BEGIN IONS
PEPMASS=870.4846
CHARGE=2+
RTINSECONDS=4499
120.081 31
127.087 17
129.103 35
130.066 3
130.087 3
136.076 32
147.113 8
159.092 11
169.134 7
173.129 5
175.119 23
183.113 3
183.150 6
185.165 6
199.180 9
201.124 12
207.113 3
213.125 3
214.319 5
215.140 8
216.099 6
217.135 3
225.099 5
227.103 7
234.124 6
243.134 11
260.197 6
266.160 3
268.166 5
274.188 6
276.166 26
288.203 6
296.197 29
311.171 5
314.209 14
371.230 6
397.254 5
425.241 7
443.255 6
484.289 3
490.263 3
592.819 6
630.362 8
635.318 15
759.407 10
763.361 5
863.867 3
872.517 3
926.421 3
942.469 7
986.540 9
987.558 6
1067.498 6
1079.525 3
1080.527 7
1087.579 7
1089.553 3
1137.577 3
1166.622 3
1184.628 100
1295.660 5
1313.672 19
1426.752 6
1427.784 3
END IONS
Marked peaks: 175.119 -> y1 +R; 274.188 -> y2 +V; 630.362 -> y5 +QVE; 759.407 -> y6 +E; 986.540 -> y8 +NI; 1087.579 -> y9 +T; 1184.628 -> y10 +P; 592.819 -> y10(2+); 1313.672 -> y11 +E; 1426.752 -> y12 +L; 201.124 -> b2 +LS; 314.209 -> b3 +L; 484.289 -> y4-H2O; 1166.622 -> y10-H2O; 1295.660 -> y11-H2O; 183.113 -> b2-H2O; 296.197 -> b3-H2O; 173.129 -> a2; 215.140 -> internal LE-CO; 216.099 -> internal TN; 227.103 -> internal EP; 243.134 -> internal LE
ID: LSLLEPTNIEQVEVR (0.99)
Mods: none
Chemical formula: C76H130N20O26
Precursor error: +4.7 ppm
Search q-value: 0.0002
Protein: B box-type domain-containing protein (DPMN_063208, A0A9D4CA30)
Taxon: Dreissena polymorpha

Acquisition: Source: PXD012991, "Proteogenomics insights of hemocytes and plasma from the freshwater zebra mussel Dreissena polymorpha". Origin (species): Dreissena polymorpha. Protein cleavage by trypsin. Instrument used: Q Exactive.